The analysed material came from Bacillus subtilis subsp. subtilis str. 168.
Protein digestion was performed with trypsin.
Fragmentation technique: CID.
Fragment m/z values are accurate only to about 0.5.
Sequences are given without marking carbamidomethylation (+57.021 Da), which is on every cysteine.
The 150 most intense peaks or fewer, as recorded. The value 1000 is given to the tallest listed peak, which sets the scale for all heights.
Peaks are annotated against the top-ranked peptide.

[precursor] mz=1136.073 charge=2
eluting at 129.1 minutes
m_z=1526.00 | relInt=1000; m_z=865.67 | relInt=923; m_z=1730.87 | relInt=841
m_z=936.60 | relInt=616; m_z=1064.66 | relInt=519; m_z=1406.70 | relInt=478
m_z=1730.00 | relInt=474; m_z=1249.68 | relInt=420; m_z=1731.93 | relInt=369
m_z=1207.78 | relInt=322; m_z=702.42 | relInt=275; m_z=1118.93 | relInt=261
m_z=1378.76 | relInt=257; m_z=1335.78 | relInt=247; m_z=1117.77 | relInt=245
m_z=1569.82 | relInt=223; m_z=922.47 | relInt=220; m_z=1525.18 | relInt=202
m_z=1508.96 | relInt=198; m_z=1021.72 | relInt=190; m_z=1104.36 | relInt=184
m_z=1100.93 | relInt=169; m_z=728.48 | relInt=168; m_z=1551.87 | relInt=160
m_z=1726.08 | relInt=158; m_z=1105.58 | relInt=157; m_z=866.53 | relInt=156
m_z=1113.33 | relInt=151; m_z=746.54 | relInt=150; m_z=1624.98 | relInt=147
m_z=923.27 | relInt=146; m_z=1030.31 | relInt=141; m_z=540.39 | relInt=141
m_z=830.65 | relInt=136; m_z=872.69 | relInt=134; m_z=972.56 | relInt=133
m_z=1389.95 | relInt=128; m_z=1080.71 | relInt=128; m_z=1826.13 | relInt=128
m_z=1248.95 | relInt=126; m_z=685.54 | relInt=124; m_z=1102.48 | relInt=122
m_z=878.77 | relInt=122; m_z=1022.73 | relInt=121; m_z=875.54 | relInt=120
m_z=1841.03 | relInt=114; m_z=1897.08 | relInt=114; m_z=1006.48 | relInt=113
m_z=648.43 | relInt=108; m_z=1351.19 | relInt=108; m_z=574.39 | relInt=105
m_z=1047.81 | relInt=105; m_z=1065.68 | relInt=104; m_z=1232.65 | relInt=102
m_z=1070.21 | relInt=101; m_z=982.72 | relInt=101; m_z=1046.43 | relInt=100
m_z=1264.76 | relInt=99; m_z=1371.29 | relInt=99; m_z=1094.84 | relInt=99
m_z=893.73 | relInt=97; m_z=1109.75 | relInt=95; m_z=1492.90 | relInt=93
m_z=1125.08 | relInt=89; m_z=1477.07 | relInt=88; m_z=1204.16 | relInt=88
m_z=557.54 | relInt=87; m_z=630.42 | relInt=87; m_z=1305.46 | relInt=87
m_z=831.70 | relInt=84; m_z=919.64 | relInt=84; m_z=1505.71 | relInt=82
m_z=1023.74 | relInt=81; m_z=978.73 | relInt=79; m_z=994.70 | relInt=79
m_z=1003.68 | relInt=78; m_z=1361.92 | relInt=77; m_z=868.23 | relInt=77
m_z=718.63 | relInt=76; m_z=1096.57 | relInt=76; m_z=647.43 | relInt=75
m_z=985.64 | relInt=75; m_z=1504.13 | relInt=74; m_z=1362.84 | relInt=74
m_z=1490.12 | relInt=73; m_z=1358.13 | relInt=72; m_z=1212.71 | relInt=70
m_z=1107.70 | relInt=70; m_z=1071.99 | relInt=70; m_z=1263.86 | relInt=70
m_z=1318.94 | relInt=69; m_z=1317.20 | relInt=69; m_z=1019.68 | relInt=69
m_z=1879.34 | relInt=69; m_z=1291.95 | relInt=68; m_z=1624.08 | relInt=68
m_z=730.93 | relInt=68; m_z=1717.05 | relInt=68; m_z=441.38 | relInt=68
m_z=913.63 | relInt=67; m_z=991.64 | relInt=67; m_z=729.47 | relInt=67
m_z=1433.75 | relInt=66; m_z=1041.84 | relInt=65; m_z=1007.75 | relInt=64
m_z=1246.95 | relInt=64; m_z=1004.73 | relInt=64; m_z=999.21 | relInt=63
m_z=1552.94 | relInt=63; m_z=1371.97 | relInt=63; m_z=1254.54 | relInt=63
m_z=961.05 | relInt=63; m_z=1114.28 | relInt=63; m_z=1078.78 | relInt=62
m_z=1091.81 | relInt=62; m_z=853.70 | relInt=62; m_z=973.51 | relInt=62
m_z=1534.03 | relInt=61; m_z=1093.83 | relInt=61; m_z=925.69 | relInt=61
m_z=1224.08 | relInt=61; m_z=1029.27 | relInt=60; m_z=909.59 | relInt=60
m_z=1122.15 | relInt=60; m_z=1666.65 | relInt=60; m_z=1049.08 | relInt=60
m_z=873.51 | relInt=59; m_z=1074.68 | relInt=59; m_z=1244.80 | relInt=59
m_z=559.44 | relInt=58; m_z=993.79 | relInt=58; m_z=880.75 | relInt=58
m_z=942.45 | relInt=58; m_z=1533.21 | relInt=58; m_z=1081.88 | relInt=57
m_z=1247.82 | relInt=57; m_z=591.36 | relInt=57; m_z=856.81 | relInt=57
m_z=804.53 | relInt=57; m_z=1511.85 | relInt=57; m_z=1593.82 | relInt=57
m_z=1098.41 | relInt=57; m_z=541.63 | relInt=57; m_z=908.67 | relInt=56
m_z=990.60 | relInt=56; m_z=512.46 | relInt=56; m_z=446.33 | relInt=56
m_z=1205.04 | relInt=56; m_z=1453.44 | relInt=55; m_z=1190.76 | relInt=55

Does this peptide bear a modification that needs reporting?
No modification to report.

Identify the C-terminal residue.
K, that is, lysine.

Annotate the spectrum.
- y4, 446.33
- y5, 574.39
- y6, 702.42
- y7, 865.67
- y8, 936.60
- y9, 1064.66
- y11, 1249.68
- y12, 1378.76
- y13, 1526.00
- y14, 1624.98
- y15, 1726.08
- y16, 1841.03
- y18^2+, 1030.31
- b6, 647.43
- b7, 746.54
- b8, 893.73
- b11, 1207.78
- b12, 1335.78
- b13, 1406.70
- b14, 1569.82
- b16, 1826.13
- b17, 1897.08
- y6-17, 685.54
- y8-17, 919.64
- y10-18, 1117.77
- y11-17, 1232.65
- b7-18, 728.48
- b8-18, 875.54
- b11-17, 1190.76
- b14-18, 1551.87
- a7, 718.63
- a9, 994.70
- b7-18 isotope, 729.47
- y7 isotope, 866.53
- y9 isotope, 1065.68

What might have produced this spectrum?
  IVFADTVFENAQAYQQAIDK, very strong, 99%

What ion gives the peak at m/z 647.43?
The identity of the m/z 647.43 peak is b6: the first 6 residues (IVFADT), charge 1+.

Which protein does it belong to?
Uncharacterized methyltransferase YrrT (yrrT, O32029), residues 142 to 161.